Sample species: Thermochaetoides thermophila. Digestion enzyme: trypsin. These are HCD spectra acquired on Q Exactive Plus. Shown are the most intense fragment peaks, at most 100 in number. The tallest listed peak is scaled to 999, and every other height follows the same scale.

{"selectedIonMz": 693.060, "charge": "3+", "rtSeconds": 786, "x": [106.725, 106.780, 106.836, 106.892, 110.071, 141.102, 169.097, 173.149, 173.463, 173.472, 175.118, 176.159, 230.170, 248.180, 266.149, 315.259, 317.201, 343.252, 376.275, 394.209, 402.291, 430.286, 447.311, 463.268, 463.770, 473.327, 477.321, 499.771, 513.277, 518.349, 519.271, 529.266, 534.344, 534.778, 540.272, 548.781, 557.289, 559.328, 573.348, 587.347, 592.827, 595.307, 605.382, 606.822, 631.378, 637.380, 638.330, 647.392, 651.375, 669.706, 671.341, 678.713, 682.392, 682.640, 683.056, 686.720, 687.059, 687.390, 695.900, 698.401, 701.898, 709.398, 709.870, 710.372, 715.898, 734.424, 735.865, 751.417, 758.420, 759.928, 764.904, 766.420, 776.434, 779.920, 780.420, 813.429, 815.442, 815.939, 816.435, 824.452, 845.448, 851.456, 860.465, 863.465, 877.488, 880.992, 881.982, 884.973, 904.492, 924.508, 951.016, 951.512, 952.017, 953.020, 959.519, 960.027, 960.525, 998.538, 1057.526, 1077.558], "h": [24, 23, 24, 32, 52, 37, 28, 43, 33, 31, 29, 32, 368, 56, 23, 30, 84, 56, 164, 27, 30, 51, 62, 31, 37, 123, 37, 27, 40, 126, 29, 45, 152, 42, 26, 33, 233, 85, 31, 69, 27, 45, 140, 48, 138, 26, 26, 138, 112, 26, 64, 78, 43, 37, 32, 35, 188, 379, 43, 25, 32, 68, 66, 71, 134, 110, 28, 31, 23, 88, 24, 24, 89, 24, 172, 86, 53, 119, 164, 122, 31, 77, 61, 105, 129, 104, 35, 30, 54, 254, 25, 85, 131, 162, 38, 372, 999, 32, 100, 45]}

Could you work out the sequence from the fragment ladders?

The 3+ precursor at m/z 693.060 corresponds to a neutral mass of 2076.158 Da.

y-ion series, C-terminus onward, starting at 19.018 (water plus a proton):
y1 376.275: +357.257 = K(+229.16)
y2 447.311: +71.036 = A
y3 518.349: +71.038 = A
y4 647.392: +129.043 = E
y5 776.434: +129.042 = E
y6 904.492: +128.058 = Q
Subtract the last y ion from the whole peptide (MH+): 1172.67 = an unread stretch

The b series is read from the N-terminus and starts from a proton (1.007):
b1 317.201: +316.194 = S with the terminal +229.16
b2 430.286: +113.085 = L/I
b3 559.328: +129.042 = E
b4 687.390: +128.062 = Q
b5 816.435: +129.045 = E

The complement of y 904.492 lies 357.25 from b 816.435: K(+229.16)

The peptide comes out as [TMT6plex]-SIEQEK[TMT6plex]QEEAAK[TMT6plex], calculated mass 2076.167 Da. Telling L from I takes more than these masses.

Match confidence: almost certain, 99%
Assignments: 230.170 is whole tag, 317.201 is b1, 376.275 is y1, 402.291 is a2, 430.286 is b2, 447.311 is y2, 518.349 is y3, 559.328 is b3, 587.347 is b6^2, 631.378 is y7^2, 647.392 is y4, 651.375 is b7^2, 687.059 is prec-18^3, 687.390 is b4, 695.900 is y8^2, 715.898 is b8^2, 751.417 is y9-17^2, 758.420 is y5-18, 759.928 is y9^2, 776.434 is y5, 780.420 is b9^2, 815.442 is y10-18^2, 815.939 is b10^2, 816.435 is b5, 824.452 is y10^2, 851.456 is b11^2, 880.992 is y11^2, 904.492 is y6